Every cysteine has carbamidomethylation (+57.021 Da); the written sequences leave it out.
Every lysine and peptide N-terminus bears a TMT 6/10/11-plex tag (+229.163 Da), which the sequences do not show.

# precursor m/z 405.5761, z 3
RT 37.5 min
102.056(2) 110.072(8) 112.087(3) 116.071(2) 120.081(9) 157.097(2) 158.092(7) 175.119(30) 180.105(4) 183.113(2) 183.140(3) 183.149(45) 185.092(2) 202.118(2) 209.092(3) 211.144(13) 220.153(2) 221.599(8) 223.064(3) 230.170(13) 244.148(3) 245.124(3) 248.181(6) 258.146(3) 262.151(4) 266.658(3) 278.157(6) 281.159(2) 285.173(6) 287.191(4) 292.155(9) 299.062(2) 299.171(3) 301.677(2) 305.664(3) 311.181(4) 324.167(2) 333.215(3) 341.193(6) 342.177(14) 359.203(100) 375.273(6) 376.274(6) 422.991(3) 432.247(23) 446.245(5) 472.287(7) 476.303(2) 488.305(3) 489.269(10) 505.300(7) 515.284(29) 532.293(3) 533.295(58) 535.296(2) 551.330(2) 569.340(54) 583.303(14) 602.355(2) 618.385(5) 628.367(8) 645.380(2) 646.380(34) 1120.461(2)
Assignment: MATLPIPSR
Conf.: firm, 99%
Share of listed intensity explained: 76%
Bonds covered: 7 of 8
Protein match: Transmembrane protein (Alph_Pro_TM) (E8L03_12550, A0ABX6NHS3)
Location: 170-178
Taxon: Oceanidesulfovibrio marinus
Neutral mass: 1213.706 Da
Stretches of unproven order: M1-A2
What each peak is:
R-NH3 immonium 112.087
int. PS-CO 157.097
y1-NH3 158.092
y1 175.119
y3^2 180.105
int. LP-CO 183.149
int. PS 185.092
int. LP 211.144
whole tag 230.170
y2-NH3 245.124
y2 262.151
y5^2 285.173
a1 333.215
y3-H2O 341.193
y3-NH3 342.177
y3 359.203
b2 432.247
y4 472.287
a3 505.300
b3-H2O 515.284
b3 533.295
y5-H2O 551.330
y5 569.340
a4 618.385
b4-H2O 628.367
b4 646.380

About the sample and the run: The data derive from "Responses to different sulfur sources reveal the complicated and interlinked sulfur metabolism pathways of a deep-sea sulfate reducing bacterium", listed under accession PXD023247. Sample: Oceanidesulfovibrio marinus. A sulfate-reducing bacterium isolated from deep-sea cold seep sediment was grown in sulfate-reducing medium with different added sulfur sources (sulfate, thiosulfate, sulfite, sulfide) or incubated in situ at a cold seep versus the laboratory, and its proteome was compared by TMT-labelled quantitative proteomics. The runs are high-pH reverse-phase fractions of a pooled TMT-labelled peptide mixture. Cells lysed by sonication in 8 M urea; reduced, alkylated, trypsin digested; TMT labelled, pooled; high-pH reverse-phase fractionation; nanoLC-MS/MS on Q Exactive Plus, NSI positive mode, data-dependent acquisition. Sample details: run type: fraction series; strain: CS1; material: cells. Protein digestion was performed with trypsin. Acquisition details: instrument Q Exactive Plus, fragmentation HCD.